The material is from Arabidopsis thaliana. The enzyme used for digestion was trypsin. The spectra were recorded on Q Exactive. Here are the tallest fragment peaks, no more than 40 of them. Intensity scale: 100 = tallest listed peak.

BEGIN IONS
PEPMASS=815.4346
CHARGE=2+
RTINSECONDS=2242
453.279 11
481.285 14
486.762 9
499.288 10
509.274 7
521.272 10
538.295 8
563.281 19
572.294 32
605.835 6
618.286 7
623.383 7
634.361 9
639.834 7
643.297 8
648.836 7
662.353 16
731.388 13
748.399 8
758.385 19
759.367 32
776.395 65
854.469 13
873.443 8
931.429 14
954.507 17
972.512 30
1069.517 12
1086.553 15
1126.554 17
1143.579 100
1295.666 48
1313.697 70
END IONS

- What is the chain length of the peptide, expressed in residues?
  Number of residues: 16.

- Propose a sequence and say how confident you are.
  VLTGQYNPVNGIGLAN (prob. 0.99)

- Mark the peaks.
  b5-H2O at 481.285, b5 at 499.288, PVNGIG internal at 538.295, b6 at 662.353, a7 at 748.399, b7-H2O at 758.385, b7-NH3 at 759.367, b7 at 776.395, y9 at 854.469, b8 at 873.443, b9-H2O at 954.507, b9 at 972.512, b10-NH3 at 1069.517, b10 at 1086.553, b11-NH3 at 1126.554, b11 at 1143.579, b13-H2O at 1295.666, b13 at 1313.697

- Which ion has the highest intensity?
  m/z 1143.579 = b11; the first 11 residues (VLTGQYNPVNG), charge 1+.

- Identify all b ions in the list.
  b5, b6, b7, b8, b9, b10, b11 and b13.